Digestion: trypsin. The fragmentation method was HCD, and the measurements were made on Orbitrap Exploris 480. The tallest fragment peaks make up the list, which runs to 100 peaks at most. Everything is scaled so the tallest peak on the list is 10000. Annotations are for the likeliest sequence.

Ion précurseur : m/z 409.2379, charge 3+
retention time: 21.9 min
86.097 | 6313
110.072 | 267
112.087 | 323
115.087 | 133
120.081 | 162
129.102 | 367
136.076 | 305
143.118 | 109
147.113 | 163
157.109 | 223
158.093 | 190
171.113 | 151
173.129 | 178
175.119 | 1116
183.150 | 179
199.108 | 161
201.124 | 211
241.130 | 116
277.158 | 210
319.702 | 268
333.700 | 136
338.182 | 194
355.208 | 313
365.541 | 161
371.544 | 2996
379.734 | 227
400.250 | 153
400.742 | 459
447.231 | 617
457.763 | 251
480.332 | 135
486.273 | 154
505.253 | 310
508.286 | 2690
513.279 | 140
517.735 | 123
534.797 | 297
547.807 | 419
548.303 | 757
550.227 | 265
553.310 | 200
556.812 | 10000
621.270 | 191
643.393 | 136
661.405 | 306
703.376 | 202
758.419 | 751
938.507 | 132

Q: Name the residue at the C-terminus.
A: The residue is arginine (R).

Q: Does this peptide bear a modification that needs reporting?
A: No modifications to list.

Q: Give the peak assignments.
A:
| m/z | ion |
|---|---|
| 175.119 | y1 |
| 447.231 | y4 |
| 758.419 | y7 |
| 457.763 | y8(2+) |
| 508.286 | y9(2+) |
| 556.812 | y10(2+) |
| 371.544 | y10(3+) |
| 333.700 | b6(2+) |
| 157.109 | y1-H2O |
| 158.093 | y1-NH3 |
| 547.807 | y10-H2O(2+) |
| 548.303 | y10-NH3(2+) |
| 183.150 | a2 |
| 143.118 | internal LG-CO |
| 171.113 | internal LG |
| 199.108 | internal PT |
| 355.208 | internal PTR |
| 553.310 | internal PTRPT |
| 86.097 | immonium L/I |
| 112.087 | immonium R-NH3 |

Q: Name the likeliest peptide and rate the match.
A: IPTRPTLGSQR (secure, 99%)